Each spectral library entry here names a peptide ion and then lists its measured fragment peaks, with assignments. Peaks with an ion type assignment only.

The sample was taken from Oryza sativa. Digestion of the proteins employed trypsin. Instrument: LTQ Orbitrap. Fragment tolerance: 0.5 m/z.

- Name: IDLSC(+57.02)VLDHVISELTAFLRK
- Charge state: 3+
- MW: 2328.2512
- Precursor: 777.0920
MZ           rel_int      annotation
======================================
368.39       4            y6++
416.36       4            y3+
429.11       3            b4+
532.97       5            y9++
563.29       24           y4+
564.40       5            y4+ 13C
576.94       4            b10++
589.54       5            y10++
634.56       22           y5+ or y16+++
663.60       14           y17+++
701.41       100          y18+++
707.77       19           y12++
735.45       23           y6+
736.50       11           y6+ 13C
739.71       26           y19+++
764.96       16           y13++
821.86       53           y14++
848.58       11           y7+
871.02       22           y15++
951.32       59           y16++
977.49       6            y8+
994.51       44           y17++
1050.99      12           y18++
1053.48      4            b9+
1064.69      16           y9+
1065.74      6            y9+ 13C
1092.34      19           b19++
1108.55      10           y19++
1152.56      14           b10+
1177.81      4            y10+
1178.69      4            y10+ 13C
Certainty: 0.99

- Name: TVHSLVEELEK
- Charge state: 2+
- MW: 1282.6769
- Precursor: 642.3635
MZ           rel_int      annotation
======================================
276.30       3            y2+
320.24       4            b3-H2O+
338.27       9            b3+
518.24       5            y4+
520.12       5            b5-H2O+
533.31       29           y9-H2O++
538.32       3            b5+
542.31       100          y9++
591.69       2            y10++
619.30       6            b6-H2O+
633.31       26           precursor-H2O++
746.36       12           y6+
859.33       10           y7+
895.42       2            b8+
946.39       29           y8+
947.54       2            y8+ 13C
1083.55      6            y9+
1137.35      6            b10+
Certainty: 0.99

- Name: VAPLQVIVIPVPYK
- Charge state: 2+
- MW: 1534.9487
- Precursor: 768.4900
MZ           rel_int      annotation
======================================
407.26       44           y3+
509.22       3            b5+
603.30       36           y5+
604.39       3            y5+ 13C
608.31       17           b6+
683.51       100          y12++
716.34       30           y6+
717.43       4            y6+ 13C
721.17       14           b7+
815.42       17           y7+
816.47       3            y7+ 13C
820.53       18           b8+
821.68       5            b8+ 13C
928.38       23           y8+
933.34       45           b9+
934.35       7            b9+ 13C
1027.55      10           y9+
1129.45      83           b11+
1130.58      11           b11+ 13C
1365.67      3            y12+
Certainty: 0.99

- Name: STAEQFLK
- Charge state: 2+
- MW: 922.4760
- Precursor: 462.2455
MZ           rel_int      annotation
======================================
147.21       4            y1+
161.14       3            a2+
189.13       10           b2+
368.24       2            y6++
453.18       100          precursor-H2O++
535.38       6            y4+
664.32       12           b6+ or y5+
735.34       61           y6+
759.29       4            b7-H2O+
760.16       2            b7-H2O+ 13C
777.31       13           b7+
Certainty: 0.99